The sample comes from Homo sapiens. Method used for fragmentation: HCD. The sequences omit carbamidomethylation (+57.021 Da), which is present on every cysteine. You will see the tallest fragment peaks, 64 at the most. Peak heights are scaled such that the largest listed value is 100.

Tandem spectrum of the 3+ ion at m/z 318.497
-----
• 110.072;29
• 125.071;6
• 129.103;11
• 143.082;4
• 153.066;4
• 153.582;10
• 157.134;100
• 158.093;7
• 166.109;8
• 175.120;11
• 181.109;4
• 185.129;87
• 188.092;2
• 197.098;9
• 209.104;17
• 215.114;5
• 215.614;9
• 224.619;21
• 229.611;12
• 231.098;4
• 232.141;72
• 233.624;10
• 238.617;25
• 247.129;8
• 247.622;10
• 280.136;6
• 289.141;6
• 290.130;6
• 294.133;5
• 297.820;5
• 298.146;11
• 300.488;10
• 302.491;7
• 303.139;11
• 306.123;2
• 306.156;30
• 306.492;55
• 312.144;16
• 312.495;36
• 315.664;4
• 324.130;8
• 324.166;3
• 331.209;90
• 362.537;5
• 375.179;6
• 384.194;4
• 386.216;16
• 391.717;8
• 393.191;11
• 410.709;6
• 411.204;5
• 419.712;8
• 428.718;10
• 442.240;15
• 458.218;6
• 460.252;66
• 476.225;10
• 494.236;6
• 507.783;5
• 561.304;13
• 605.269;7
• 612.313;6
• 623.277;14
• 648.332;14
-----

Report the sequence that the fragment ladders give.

At charge 3+, a precursor m/z of 318.497 gives a neutral mass of 952.469 Da.

y ions: C-terminus first, starting mass water plus a proton (19.018):
y1 175.120: +156.102 = R
y2 232.141: +57.021 = G
y3 331.209: +99.068 = V
y4 460.252: +129.043 = E
y5 561.304: +101.052 = T
y6 648.332: +87.028 = S
The gap from the last y ion to the whole peptide (MH+) is 305.14, which corresponds to a gap that this step does not resolve

b series, N-terminal residue first, counted from a proton (1.007):
b 306.156: +305.149 = a gap that this step does not resolve
b 393.191: +87.035 = S
b 494.236: +101.045 = T
b 623.277: +129.041 = E
Subtracting water and the last b ion from MH+: 312.19 = maybe R + R

Reading, N- to C-terminus: <gap 305.149>STEVGR (unresolved stretches are given as masses).

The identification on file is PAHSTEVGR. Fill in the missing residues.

305.149: PAH, 305.149 by calculation
Total: 952.473 Da calculated, 952.469 Da from the precursor.

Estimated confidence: 0.90
Ions assigned:
ion	m/z
y3	331.21
y2	232.14
y4	460.25
precursor-H2O+++	312.50
b3	306.16
Imm-H	110.07
b5-H2O++	238.62
internal AH	209.10
b6++	312.14
y4-H2O	442.24
y6	648.33
b6	623.28
y5	561.30
y1	175.12
b4	393.19
b6-H2O++	303.14
y8++	428.72
b3++	153.58
b5++	247.62
b5-H2O	476.23
b4++	197.10
y3++	166.11
y8-H2O++	419.71
y1-NH3	158.09
b6-H2O	605.27
b4-H2O	375.18
b5	494.24
y2-NH3	215.11
internal TE	231.10
y6-H2O++	315.66
y7-H2O++	384.19
internal AH-CO	181.11
b4-H2O++	188.09